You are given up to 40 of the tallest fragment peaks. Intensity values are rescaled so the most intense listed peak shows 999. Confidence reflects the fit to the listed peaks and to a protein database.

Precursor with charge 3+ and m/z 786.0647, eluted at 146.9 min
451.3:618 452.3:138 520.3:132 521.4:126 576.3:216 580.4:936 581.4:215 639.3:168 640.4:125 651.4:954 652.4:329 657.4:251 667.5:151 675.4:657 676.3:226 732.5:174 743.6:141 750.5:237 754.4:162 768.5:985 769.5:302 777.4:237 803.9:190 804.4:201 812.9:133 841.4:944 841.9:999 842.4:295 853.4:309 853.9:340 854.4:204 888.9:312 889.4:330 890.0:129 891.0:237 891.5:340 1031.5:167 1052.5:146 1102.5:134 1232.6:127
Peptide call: SSSSQVVGPVQEEEYVAEK[TMTpro], 90%
Calculated monoisotopic mass: 2355.1766 Da
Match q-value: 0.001
Precursor neutral mass: 2355.172 Da
Residues whose order the peaks leave open: S1-V6, P9-Y15
Peaks accounted for:
mz,ion
841.9,y12^2
651.4,y3
580.4,y2
675.4,b7
451.3,y1
889.4,b17^2
652.4,y3+i
853.4,b16^2
657.4,b7-H2O
750.5,y4
891.0,y13^2
676.3,b7+i
576.3,b6
581.4,y2+i
803.9,b15^2
732.5,b8 or y4-H2O
452.3,y1+i
812.9,y11^2

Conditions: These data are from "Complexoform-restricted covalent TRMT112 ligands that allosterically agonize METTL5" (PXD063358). The sample comes from Homo sapiens. The sample: strain: Ramos; material: cells; extract: streptavidin enrichment of probe-labelled proteins (protein-directed ABPP); method: TMT multiplex, MS3, Orbitrap; multiplexed conditions: DMSO or competitors FWG-1A, FWG-1B, FWG-2A, FWG-2B (50 µM, 3 h) followed by alkyne probes FWG-3A, FWG-3B, FWG-4A, FWG-4B (10 µM, 1 h); fraction: 02. Proteins were digested with trypsin. The peptide ions were fragmented by CID. MS2 resolution: low (0.5 m/z tolerance).